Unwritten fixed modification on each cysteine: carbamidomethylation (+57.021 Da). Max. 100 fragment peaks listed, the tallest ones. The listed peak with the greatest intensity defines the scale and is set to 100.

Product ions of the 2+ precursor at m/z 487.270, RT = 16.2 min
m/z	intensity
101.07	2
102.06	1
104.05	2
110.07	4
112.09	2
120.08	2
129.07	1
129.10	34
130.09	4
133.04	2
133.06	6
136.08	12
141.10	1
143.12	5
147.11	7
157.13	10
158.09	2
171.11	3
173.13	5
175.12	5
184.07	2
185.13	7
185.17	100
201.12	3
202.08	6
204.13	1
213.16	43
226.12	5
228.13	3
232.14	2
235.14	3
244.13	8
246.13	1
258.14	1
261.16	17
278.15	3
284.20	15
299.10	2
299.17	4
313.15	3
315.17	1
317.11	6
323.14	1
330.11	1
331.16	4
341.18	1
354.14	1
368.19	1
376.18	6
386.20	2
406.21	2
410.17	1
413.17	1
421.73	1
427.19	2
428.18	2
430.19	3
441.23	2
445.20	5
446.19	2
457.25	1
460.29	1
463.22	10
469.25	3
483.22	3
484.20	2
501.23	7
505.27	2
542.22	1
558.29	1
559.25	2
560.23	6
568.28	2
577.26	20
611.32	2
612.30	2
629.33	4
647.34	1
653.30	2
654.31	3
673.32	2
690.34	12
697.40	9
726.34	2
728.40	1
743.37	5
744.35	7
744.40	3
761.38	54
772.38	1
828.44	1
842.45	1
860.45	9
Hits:
1. LVALNSDKN, 99%
Modifications: none; Calculated monoisotopic mass: 972.5240 Da; Intensity explained: 69%; Source protein: Corticosteroid-binding globulin (Serpina6, Q06770); Protein positions: 49-57; Specificity: one end was not made by the enzyme
Peak assignments: 133.06 = y_1, 143.12 = internal VA-CO, 157.13 = internal AL-CO, 171.11 = internal VA, 184.07 = internal NS-H2O, 185.13 = internal AL, 185.17 = a_2, 202.08 = internal NS, 213.16 = b_2, 228.13 = internal LN, 244.13 = y_2-NH3, 261.16 = y_2, 284.20 = b_3, 299.10 = internal NSD-H2O, 299.17 = internal ALN, 313.15 = internal SDK-H2O, 315.17 = internal LNS, 317.11 = internal NSD, 331.16 = internal SDK, 376.18 = y_3, 386.20 = internal ALNS, 421.73 = y_8-H2O^2, 430.19 = internal LNSD, 445.20 = y_4-H2O, 446.19 = y_4-NH3, 463.22 = y_4, 559.25 = y_5-H2O, 560.23 = y_5-NH3, 577.26 = y_5, 673.32 = y_6-NH3, 690.34 = y_6, 743.37 = y_7-H2O, 744.35 = y_7-NH3, 761.38 = y_7, 860.45 = y_8

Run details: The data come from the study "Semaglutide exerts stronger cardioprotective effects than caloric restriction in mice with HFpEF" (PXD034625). Sample origin: Mus musculus. Sample conditions: material: blood plasma. Digest: trypsin. Fragmentation was carried out by HCD.